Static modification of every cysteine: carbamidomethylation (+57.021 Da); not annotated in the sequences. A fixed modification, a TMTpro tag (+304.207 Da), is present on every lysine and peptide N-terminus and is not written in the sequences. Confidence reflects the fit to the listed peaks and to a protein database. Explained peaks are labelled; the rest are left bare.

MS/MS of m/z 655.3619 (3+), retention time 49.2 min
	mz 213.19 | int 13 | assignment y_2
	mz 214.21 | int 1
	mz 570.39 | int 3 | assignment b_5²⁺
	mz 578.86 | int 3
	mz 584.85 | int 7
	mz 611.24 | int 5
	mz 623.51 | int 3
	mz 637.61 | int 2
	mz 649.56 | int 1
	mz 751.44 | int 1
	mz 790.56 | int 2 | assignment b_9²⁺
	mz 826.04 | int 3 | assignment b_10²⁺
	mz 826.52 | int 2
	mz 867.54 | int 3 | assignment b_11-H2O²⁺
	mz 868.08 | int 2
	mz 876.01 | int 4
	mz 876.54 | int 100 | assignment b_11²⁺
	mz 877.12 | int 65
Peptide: GTPM(+15.99)KPNTQATPP, 90%
PTMs: oxidation on M4; Molecular formula: C73[13C]14H144N18[15N]4O26S; Cleavages seen: 4 of 12; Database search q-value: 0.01; Order not shown by the fragments: G1-K5, P6-Q9

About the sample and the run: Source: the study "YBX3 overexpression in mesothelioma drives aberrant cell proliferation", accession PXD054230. The origin of the sample is Homo sapiens. Experimental condition: material: cultured cells; extract: OOPS interface (RNA-bound proteins); mixed conditions: mesothelioma patient-derived cell lines 7T, 8T, 13T and healthy primary control cells. Enzyme: trypsin. Instrument and fragmentation method: Orbitrap Fusion Lumos, CID. The fragment scans are low resolution (about ±0.5 m/z).